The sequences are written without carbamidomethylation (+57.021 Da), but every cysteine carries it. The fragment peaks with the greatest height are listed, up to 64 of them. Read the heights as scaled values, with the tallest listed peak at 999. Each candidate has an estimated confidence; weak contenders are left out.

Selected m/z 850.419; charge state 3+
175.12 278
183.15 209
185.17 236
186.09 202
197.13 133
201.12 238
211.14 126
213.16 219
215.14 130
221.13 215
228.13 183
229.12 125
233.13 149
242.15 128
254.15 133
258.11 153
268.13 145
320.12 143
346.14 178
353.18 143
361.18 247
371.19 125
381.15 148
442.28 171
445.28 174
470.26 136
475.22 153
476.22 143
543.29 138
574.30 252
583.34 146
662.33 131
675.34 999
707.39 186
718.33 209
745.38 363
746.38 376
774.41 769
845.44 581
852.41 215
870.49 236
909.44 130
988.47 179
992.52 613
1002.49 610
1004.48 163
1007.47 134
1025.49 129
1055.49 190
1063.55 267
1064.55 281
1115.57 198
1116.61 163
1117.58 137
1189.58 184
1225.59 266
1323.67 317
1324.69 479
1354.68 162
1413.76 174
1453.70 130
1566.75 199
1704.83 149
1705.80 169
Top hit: AVGFDLEIHNEPYAFAVTVNGER via the M+1 peak
Confidence in the match: strong
Lower-ranked matches: none close
Modifications: none
Bonds covered: 14 of 22
Stretches of unproven order: A1-V2, F4-I8, N10-E11, P12-Y13, G21-E22
Fragment annotation: 175.12 (y1) | 228.13 (b3) | 320.12 (int. GFD) | 361.18 (y3) | 381.15 (int. HNE) | 475.22 (y4) | 574.30 (y5) | 675.34 (y6) | 774.41 (y7) | 845.44 (b8) | 852.41 (b15(2+)) | 992.52 (y9) | 1063.55 (y10) | 1064.55 (y10 M+1) | 1189.58 (y21(2+)) | 1225.59 (b11) | 1323.67 (y12) | 1566.75 (y14)

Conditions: Digestion was done with trypsin. Fragmentation: HCD.